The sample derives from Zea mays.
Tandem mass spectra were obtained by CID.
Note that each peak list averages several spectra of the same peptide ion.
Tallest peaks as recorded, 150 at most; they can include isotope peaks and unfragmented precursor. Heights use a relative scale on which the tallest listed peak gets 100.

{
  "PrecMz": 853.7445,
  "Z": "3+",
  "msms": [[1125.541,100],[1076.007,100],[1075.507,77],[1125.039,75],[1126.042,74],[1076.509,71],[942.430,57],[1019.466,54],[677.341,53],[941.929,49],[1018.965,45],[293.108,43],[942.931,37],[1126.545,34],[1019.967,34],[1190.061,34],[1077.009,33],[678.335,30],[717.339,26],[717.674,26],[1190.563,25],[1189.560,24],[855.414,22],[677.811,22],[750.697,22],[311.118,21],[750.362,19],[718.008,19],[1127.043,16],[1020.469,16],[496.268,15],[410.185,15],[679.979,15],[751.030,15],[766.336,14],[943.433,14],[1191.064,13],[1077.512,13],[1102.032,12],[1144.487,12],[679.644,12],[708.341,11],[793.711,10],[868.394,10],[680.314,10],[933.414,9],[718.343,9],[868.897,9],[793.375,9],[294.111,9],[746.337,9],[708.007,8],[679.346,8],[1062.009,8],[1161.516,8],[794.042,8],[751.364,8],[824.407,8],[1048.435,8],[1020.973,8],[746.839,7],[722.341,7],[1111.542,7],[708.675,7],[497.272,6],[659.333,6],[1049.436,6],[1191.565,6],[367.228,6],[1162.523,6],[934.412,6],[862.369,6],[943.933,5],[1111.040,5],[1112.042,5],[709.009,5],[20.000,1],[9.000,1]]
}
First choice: SFAQQHYADLSDKPFFPGLVEY (0.99)
Modifications: none; Calculated monoisotopic mass: 2558.2118 Da; Intensity explained: 77%; Bonds covered: 11 of 21; Order not fixed by the main ion series: S1-Y7, S11-K13, P14-F15, P17-G18
Peak identities: 1125.541 -> b(20)++ isotope, 1076.007 -> b(19)++ isotope, 1075.507 -> b(19)++, 1125.039 -> b(20)++, 1126.042 -> b(20)++ 2nd isotope, 1076.509 -> b(19)++ 2nd isotope, 942.430 -> b(16)++ isotope, 1019.466 -> b(18)++ isotope, 677.341 -> y(6)+, 941.929 -> b(16)++, 1018.965 -> b(18)++, 293.108 -> y(2)-H2O+, 942.931 -> b(16)++ 2nd isotope, 1126.545 -> b(20)++ 3rd isotope, 1019.967 -> b(18)++ 2nd isotope, 1190.061 -> b(21)++ isotope, 1077.009 -> b(19)++ 3rd isotope, 678.335 -> y(6)+ isotope, 1190.563 -> b(21)++ 2nd isotope, 1189.560 -> b(21)++, 311.118 -> y(2)+, 1020.469 -> b(18)++ 3rd isotope, 496.268 -> int PGLVE, 410.185 -> y(3)+, 943.433 -> b(16)++ 3rd isotope, 1191.064 -> b(21)++ 3rd isotope, 1144.487 -> b(10)-NH3+, 868.394 -> b(15)++, 933.414 -> b(8)+, 868.897 -> b(15)++ isotope, 294.111 -> y(2)-H2O+ isotope, 746.337 -> b(13)++, 679.346 -> y(6)+ 2nd isotope, 1161.516 -> b(10)+, 824.407 -> y(7)+, 1048.435 -> b(9)+, 746.839 -> b(13)++ isotope, 497.272 -> int PGLVE isotope, 659.333 -> y(6)-H2O+, 1049.436 -> b(9)+ isotope, 367.228 -> int PGLV, 1162.523 -> b(10)+ isotope, 934.412 -> b(8)+ isotope, 862.369 -> b(7)+